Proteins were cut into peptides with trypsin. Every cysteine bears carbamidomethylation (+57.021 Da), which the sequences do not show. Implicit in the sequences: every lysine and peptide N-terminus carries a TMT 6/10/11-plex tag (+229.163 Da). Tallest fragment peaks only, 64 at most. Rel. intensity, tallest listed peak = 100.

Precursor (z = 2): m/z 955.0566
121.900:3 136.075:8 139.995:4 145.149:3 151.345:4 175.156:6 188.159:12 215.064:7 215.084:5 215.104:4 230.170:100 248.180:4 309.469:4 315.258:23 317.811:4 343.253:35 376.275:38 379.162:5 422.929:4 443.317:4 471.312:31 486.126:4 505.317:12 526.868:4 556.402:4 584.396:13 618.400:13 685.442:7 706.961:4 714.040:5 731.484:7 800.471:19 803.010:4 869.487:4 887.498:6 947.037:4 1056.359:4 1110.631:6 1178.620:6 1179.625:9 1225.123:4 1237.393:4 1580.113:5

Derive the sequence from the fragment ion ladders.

Precursor m/z = 955.0566, charge = 2+, neutral mass = 1908.099 Da.

y fragments, read from the C-terminus, starting with one water and one proton (19.018):
y1 376.275: +357.257 = K(+229.16)
y2 505.317: +129.042 = E
y3 618.400: +113.083 = L/I
y4 731.484: +113.084 = L/I
From the final y ion to the whole peptide (MH+): 1177.62 = unidentified residues

b series | from N-terminus | start H+ (1.007):
b1 343.253: +342.246 = L/I with the terminal +229.16
b2 471.312: +128.059 = Q
b3 584.396: +113.084 = L/I
b4 685.442: +101.046 = T
b5 800.471: +115.029 = D
b6 887.498: +87.027 = S
b8 1178.620: +291.122 = a gap consistent with Q + Y

What the steps support is LQLTDS[291.122 Da]LLEK; they leave the rest open. I and L are not distinguished.

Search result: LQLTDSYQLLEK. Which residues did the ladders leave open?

YQ weighs 291.122, for the gap of 291.122.
Whole peptide: calculated 1908.097 Da, measured 1908.099.

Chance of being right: 0.99
Assigned peaks:
  376.28 y1
  505.32 y2
  618.40 y3
  731.48 y4
  343.25 b1
  471.31 b2
  584.40 b3
  685.44 b4
  800.47 b5
  887.50 b6
  1178.62 b8
  869.49 b6-H2O
  315.26 a1
  443.32 a2
  556.40 a3
  379.16 internal SYQ
  136.08 immonium Y
  230.17 tag ion